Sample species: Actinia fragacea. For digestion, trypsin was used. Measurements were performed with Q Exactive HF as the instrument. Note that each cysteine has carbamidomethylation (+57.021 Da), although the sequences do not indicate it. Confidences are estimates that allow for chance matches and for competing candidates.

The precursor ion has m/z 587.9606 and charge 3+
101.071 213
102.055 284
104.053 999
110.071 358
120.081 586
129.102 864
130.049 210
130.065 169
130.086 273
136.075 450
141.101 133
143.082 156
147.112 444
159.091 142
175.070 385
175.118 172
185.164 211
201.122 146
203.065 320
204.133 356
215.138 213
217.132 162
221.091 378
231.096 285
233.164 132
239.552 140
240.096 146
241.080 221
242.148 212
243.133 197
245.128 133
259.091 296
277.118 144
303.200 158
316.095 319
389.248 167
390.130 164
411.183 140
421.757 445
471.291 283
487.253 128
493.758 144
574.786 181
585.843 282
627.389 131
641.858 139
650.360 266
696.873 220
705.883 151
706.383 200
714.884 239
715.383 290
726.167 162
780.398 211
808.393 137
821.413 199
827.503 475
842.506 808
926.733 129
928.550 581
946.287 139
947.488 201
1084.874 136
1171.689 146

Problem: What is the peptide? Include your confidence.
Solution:
- DSMEEELTSLRPAVGK | 99%

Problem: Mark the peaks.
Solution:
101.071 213 unknown
102.055 284 E immonium
104.053 999 M immonium
110.071 358 unknown
120.081 586 unknown
129.102 864 y(1)-H2O
130.049 210 unknown
130.065 169 unknown
130.086 273 y(1)-NH3
136.075 450 unknown
141.101 133 unknown
143.082 156 unknown
147.112 444 y(1)
159.091 142 unknown
175.070 385 a(2)
175.118 172 unknown
185.164 211 unknown
201.122 146 unknown
203.065 320 b(2)
204.133 356 y(2)
215.138 213 unknown
217.132 162 unknown
221.091 378 unknown
231.096 285 unknown
233.164 132 unknown
239.552 140 unknown
240.096 146 unknown
241.080 221 unknown
242.148 212 unknown
243.133 197 unknown
245.128 133 unknown
259.091 296 unknown
277.118 144 unknown
303.200 158 y(3)
316.095 319 b(3)-H2O
389.248 167 unknown
390.130 164 int. MEE
411.183 140 unknown
421.757 445 unknown
471.291 283 y(5)
487.253 128 unknown
493.758 144 unknown
574.786 181 unknown
585.843 282 y(11)²⁺
627.389 131 y(6)
641.858 139 unknown
650.360 266 y(12)²⁺
696.873 220 unknown
705.883 151 y(13)-H2O²⁺
706.383 200 y(13)-H2O²⁺ iso1
714.884 239 y(13)²⁺
715.383 290 y(13)²⁺ iso1
726.167 162 unknown
780.398 211 y(14)²⁺
808.393 137 unknown
821.413 199 unknown
827.503 475 y(8)
842.506 808 unknown
926.733 129 unknown
928.550 581 y(9)
946.287 139 unknown
947.488 201 unknown
1084.874 136 unknown
1171.689 146 unknown

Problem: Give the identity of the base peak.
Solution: The signal at m/z 104.053 is annotated M immonium: the immonium ion of methionine.

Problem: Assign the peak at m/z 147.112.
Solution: That's y(1) at m/z 147.112, in other words the last residue (K), charge 1+.